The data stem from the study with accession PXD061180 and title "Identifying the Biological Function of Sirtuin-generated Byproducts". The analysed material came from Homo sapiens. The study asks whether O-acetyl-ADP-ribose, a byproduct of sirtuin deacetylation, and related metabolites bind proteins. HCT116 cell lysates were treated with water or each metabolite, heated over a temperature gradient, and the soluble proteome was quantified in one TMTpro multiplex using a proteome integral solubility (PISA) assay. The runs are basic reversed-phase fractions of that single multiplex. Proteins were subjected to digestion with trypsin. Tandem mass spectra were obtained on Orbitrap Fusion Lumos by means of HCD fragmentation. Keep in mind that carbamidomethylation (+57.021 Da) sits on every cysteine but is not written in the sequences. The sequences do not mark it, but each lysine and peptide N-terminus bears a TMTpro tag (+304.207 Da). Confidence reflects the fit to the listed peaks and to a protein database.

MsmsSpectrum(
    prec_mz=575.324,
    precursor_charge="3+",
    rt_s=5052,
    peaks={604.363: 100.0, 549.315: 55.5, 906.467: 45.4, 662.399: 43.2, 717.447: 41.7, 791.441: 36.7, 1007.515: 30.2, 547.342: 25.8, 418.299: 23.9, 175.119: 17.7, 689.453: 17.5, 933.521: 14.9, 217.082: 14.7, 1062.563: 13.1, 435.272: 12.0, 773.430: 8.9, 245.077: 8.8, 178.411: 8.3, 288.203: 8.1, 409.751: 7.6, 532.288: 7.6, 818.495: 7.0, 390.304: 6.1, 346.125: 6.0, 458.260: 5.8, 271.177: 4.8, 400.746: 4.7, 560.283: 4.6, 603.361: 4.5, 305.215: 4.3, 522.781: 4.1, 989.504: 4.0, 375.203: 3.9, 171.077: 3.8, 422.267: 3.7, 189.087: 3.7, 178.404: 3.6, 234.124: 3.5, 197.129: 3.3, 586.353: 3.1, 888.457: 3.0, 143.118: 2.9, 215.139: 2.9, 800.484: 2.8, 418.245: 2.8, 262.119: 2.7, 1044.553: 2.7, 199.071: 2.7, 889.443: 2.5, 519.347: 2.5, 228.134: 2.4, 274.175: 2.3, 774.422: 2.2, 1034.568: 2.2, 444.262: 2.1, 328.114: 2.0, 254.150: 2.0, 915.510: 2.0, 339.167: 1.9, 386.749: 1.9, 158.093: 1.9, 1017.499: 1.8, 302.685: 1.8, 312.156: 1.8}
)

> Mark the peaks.
604.363 b3; 549.315 y4; 906.467 y7; 662.399 y5; 717.447 b4; 791.441 y6; 1007.515 y8; 547.342 b2; 418.299 b1; 175.119 y1; 689.453 a4; 933.521 b6; 217.082 int(TD); 1062.563 b7; 435.272 y3; 773.430 y6-18; 245.077 int(DE); 288.203 y2; 532.288 y4-17; 818.495 b5; 390.304 a1; 346.125 int(TDE); 271.177 y2-17; 305.215 cleaved tag; 989.504 y8-18; 375.203 int(INF); 189.087 int(TD-28); 234.124 int(NF-28); 197.129 int(LT-18); 586.353 b3-18; 888.457 y7-18; 215.139 int(LT); 800.484 b5-18; 418.245 y3-17; 262.119 int(NF); 1044.553 b7-18; 199.071 int(TD-18); 889.443 y7-17; 519.347 a2; 228.134 int(IN); 774.422 y6-17; 1034.568 a7; 328.114 int(TDE-18); 915.510 b6-18; 158.093 y1-17

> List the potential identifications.
LEGLTDEINFLR (0.99)